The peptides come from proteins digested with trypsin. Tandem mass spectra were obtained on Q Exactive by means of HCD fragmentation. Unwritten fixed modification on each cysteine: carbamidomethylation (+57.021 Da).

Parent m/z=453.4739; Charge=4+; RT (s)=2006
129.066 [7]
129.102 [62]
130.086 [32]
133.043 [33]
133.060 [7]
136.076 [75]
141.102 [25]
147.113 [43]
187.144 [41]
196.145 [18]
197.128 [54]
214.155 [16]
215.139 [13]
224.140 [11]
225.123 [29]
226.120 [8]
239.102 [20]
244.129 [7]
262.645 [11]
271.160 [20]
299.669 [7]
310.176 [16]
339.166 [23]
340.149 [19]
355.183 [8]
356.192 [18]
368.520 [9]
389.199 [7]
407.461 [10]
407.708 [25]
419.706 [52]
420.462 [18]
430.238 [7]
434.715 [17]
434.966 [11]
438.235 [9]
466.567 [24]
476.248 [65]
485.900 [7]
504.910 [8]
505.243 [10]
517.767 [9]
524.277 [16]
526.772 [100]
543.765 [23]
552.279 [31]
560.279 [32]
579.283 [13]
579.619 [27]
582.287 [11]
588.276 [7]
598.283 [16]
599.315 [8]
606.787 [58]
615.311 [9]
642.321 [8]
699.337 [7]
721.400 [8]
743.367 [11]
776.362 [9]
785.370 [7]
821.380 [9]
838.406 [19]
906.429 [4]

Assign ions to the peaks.
147.113 -> y1; 310.176 -> y2; 438.235 -> y3; 355.183 -> y5^2; 838.406 -> y6; 419.706 -> y6^2; 476.248 -> y7^2; 526.772 -> y8^2; 606.787 -> y9^2; 785.370 -> y11^2; 599.315 -> b4; 129.102 -> y1-H2O; 130.086 -> y1-NH3; 821.380 -> y6-NH3; 517.767 -> y8-H2O^2; 776.362 -> y11-H2O^2; 224.140 -> b2-H2O; 225.123 -> b2-NH3; 339.166 -> b3-H2O; 340.149 -> b3-NH3; 582.287 -> b4-NH3; 214.155 -> a2; 187.144 -> internal TI-CO; 197.128 -> internal TI-H2O; 215.139 -> internal TI; 133.043 -> immonium C(cam); 136.076 -> immonium Y

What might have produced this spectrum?
QLDK[GG]CTIERDQYK
Conf.: secure, 99%

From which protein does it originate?
MORC family CW-type zinc finger protein 3 (Morc3, F7BJB9), residues 825 to 837.

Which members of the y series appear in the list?
y1, y2, y3, y5, y6, y7, y8, y9 and y11.

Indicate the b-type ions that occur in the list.
b4.